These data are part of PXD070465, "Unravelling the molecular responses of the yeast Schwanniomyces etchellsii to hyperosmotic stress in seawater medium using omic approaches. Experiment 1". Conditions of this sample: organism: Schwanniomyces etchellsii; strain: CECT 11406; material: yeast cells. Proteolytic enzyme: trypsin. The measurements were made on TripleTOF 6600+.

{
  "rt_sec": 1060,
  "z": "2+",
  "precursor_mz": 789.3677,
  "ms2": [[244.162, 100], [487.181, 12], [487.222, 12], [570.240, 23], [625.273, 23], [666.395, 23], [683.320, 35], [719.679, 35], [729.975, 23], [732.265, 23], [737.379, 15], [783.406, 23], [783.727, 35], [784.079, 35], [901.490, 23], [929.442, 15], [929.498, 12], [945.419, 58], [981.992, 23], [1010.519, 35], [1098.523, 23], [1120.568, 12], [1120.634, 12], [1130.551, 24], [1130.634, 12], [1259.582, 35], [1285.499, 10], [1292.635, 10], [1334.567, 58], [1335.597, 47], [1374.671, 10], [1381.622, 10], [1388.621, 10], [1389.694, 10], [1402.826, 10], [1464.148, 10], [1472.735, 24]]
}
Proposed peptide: VVESMHFDPYEPK
Est. probability: 0.90
Modifications: none
Chemical formula: C72H104N16O22S
Ion assignments: 244.162 [y2], 487.222 [internal-PYEP], 683.320 [b6], 945.419 [b8], 1334.567 [b11]